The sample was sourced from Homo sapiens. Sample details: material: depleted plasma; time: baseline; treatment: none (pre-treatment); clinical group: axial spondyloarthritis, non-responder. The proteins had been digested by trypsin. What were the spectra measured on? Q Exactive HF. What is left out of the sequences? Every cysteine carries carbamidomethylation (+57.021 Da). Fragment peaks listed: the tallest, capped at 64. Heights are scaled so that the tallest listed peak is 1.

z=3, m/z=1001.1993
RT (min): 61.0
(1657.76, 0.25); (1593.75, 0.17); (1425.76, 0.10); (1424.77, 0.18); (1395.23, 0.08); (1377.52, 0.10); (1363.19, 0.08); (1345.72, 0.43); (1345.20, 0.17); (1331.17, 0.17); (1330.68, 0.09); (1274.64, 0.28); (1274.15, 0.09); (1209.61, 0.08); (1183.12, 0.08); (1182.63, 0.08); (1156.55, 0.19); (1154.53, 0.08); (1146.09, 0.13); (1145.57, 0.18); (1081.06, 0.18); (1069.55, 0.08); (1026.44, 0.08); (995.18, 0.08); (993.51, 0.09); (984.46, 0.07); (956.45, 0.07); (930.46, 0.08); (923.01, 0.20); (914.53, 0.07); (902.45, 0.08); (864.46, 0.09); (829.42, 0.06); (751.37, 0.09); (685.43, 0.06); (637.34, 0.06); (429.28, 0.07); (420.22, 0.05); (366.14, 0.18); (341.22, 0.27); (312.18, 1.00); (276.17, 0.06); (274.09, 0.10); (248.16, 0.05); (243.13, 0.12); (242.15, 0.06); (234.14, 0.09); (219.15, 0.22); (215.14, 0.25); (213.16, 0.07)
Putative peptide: VLQIEKEGAIHREELVYELNPLDHR via the M+1 peak
Conf.: 90%
PTMs: none
Theoretical neutral mass: 2999.5829 Da
Measured neutral mass: 3000.576 Da (M+1 peak)
Fragment annotation: 312.18 [y2]; 341.22 [b3]; 215.14 [internal-IE-CO]; 923.01 [b16^2]; 1156.55 [y9]; 1145.57 [y19^2]; 1081.06 [y18^2]; 1331.17 [y22^2 13C]; 1345.20 [b23^2]; 243.13 [internal-IE]; 993.51 [y8]; 1330.68 [y22^2]; 864.46 [y7]; 1274.15 [y21^2]; 751.37 [y6]; 1182.63 [b20^2]; 1209.61 [y20^2]; 995.18 [prec-NH3^3]; 213.16 [b2]; 637.34 [y5]; 242.15 [internal-LQ]